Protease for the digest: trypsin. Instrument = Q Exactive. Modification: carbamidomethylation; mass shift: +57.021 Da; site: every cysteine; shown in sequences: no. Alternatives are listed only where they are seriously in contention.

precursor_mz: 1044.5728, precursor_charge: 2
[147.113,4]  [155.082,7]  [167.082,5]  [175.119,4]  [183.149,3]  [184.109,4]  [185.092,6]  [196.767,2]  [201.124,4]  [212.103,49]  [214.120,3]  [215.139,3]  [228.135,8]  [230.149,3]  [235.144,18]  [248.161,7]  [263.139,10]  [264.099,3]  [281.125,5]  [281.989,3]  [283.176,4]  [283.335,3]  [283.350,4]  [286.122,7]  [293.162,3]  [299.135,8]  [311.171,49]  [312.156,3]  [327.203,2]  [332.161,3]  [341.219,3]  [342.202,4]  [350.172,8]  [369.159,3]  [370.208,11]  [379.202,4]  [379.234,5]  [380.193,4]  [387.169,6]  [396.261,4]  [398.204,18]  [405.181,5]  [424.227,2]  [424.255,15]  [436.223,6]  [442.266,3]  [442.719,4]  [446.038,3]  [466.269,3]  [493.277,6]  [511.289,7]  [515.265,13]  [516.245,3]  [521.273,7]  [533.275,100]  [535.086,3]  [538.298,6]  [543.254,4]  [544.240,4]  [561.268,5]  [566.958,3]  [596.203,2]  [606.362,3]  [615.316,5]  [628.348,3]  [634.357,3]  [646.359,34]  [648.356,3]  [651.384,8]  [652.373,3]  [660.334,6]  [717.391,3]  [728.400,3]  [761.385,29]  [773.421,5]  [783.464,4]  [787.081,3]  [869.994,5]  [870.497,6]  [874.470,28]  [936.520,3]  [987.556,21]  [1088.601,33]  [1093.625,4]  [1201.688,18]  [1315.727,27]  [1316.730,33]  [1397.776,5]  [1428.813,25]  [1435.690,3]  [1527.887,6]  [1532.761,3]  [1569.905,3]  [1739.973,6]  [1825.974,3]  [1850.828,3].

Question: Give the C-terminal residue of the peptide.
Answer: Lysine, symbol K.

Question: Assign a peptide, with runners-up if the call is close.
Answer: VYSPNVLNLTLIDLPGMTK
How sure: 0.99

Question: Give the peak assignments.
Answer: y_5 at 533.275 | internal PNV at 311.171 | internal PN at 212.103 | y_6 at 646.359 | y_10 at 1088.601 | y_12 M+1 at 1316.730 | y_7 at 761.385 | y_8 at 874.470 | y_12 at 1315.727 | y_13 at 1428.813 | y_9 at 987.556 | a_2 at 235.144 | y_11 at 1201.688 | internal SPNV at 398.204 | internal PNVL at 424.255 | y_5-H2O at 515.265 | b_2 at 263.139 | internal LN at 228.135 | internal PNVLNL at 651.384 | b_3 at 350.172 | internal SPN at 299.135 | y_2 at 248.161 | internal PG at 155.082 | internal PGM at 286.122 | internal SP at 185.092 | b_6 at 660.334 | internal PNVLN at 538.298 | y_4 at 436.223 | y_14 at 1527.887 | internal PGMT at 387.169 | y_16 2+ M+1 at 870.497 | internal SPN-H2O at 281.125 | internal SP-H2O at 167.082 | b_5 at 561.268 | y_16 2+ at 869.994 | b_7 at 773.421 | y_3 at 379.202 | y_1 at 147.113 | b_5-NH3 at 544.240 | internal PN-CO at 184.109 | internal LID at 342.202 | b_5-H2O at 543.254 | y_2-H2O at 230.149 | internal LNL at 341.219 | y_6-H2O at 628.348 | internal LT at 215.139 | y_5-NH3 at 516.245 | internal LNLT at 442.266 | b_3-H2O at 332.161 | internal NV at 214.120 | internal NVL at 327.203

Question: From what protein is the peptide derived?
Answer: Dynamin-2 (LOC127354314, A0A8C4I7Q2), residues 124 to 142.

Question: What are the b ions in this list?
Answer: b2, b3, b5, b6 and b7.

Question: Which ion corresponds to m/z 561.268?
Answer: m/z 561.268 is assigned as b_5, that is, the first 5 residues (VYSPN), charge 1+.

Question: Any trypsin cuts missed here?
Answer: Missed sites: 0.